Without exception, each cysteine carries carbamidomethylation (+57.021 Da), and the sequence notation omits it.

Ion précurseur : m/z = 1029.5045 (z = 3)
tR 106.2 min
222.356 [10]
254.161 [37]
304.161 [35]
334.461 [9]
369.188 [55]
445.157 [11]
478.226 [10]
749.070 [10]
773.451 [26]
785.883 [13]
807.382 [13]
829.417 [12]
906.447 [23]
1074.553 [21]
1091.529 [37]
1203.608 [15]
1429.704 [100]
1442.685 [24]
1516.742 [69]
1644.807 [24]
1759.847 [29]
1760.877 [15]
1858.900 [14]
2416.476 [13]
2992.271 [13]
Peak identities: 304.161 is y2+ +ER | 773.451 is y6+ | 1074.553 is y8+ +WD | 1203.608 is y9+ +E | 1429.704 is y11+ +PE | 1516.742 is y12+ +S | 1644.807 is y13+ +K | 1759.847 is y14+ +D | 1858.900 is y15+ +V | 254.161 is b2+ +RP | 369.188 is b3+ +D | 807.382 is b6+ +FYQ | 906.447 is b7+ +V | 1091.529 is b9+ +GQ | 1442.685 is b12+ +HVD | 785.883 is b13++ +K | 829.417 is b14++ +S
Proposed sequence: RPDFYQVGQHVDKSPEEWDVIKEER, 99%
Modifications: none | Error: +0.7 ppm | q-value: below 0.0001 | Species: Leishmania tarentolae

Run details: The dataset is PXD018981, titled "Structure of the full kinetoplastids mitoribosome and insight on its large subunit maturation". The study's record names Leishmania tarentolae and Trypanosoma cruzi cruzi. Proteolysis: trypsin. What were the spectra measured on? Q Exactive.